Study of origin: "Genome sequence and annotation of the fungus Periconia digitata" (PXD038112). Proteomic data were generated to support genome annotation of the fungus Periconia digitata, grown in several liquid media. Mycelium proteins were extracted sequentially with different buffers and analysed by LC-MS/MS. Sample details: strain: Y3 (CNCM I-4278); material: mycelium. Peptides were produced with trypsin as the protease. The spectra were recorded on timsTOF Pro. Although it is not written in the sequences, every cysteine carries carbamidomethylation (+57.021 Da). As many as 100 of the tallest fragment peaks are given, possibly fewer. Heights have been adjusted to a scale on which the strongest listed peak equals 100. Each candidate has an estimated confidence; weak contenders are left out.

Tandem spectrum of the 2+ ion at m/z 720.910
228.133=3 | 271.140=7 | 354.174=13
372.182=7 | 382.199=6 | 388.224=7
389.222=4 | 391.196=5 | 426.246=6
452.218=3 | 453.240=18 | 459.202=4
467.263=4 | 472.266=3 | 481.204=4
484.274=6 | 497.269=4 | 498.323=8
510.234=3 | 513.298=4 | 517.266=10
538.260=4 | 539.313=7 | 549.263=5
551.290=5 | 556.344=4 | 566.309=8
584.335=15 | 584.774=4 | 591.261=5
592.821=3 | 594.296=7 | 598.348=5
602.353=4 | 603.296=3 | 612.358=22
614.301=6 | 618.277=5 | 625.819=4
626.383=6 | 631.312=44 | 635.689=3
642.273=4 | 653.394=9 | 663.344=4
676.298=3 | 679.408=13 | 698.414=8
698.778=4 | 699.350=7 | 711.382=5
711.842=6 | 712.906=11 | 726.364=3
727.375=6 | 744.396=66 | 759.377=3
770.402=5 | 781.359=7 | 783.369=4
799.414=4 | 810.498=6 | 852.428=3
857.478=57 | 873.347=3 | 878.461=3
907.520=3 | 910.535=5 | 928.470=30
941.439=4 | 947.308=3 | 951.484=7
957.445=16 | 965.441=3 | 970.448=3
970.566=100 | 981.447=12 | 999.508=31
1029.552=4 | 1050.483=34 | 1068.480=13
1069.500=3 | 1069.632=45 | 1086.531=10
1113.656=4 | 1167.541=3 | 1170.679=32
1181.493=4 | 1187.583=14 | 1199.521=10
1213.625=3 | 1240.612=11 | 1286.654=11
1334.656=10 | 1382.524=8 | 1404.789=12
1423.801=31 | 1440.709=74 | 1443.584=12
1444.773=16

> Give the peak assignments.
228.13 int(LN), 271.14 b(4), 354.17 b(5)-H2O, 372.18 b(5), 388.22 y(3), 453.24 b(6)-H2O, 517.27 y(4), 556.34 a(7), 584.34 b(7), 612.36 y(11)-H2O++, 631.31 y(5), 679.41 b(8)-H2O, 727.38 y(6)-NH3, 744.40 y(6), 810.50 b(9), 857.48 y(7), 907.52 b(10)-NH3, 970.57 y(8), 1069.63 y(9), 1170.68 y(10)

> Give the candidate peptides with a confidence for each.
AGAATVLLLNEVNR [very strong, 99%]
Another precursor seems to contribute: GVVTSAASFAELYK [z=2] - 770.40 y(6), 928.47 y(8), 999.51 y(9), 1187.58 y(11), 1286.65 y(12)